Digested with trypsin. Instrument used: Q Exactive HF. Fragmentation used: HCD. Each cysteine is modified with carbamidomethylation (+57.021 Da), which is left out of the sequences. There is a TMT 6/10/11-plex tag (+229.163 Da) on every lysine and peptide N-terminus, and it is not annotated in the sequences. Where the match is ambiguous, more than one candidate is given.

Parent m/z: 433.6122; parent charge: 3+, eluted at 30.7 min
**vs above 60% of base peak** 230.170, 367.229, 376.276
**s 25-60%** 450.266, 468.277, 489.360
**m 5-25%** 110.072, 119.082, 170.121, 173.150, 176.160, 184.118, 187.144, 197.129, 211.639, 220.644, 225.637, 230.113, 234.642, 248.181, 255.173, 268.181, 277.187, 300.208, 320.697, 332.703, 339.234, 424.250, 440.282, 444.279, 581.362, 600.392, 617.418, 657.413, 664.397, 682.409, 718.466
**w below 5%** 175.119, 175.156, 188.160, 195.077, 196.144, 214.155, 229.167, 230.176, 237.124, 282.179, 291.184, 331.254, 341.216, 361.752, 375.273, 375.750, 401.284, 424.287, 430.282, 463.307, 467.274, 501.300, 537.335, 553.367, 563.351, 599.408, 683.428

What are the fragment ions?
y1	376.28
whole tag	230.17
b1	367.23
y2	489.36
b2	468.28
b2-18	450.27
y3-17	600.39
a1	339.23
b2(2+)	234.64
b4-18	664.40
immonium H	110.07
y3	617.42
b1(2+)	184.12
b3	581.36
b4-18(2+)	332.70
b2-18(2+)	225.64
y4	718.47
internal TQ	230.11
a2	440.28
b4	682.41
a3	553.37
b3-18	563.35
b3(2+)	291.18
b3-18(2+)	282.18
y3-18	599.41

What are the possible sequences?
HTLTQIK
Certainty: very high
Also possible: none found

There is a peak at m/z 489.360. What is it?
Assignment for m/z 489.360: y2, i.e. the last 2 residues (IK), charge 1+.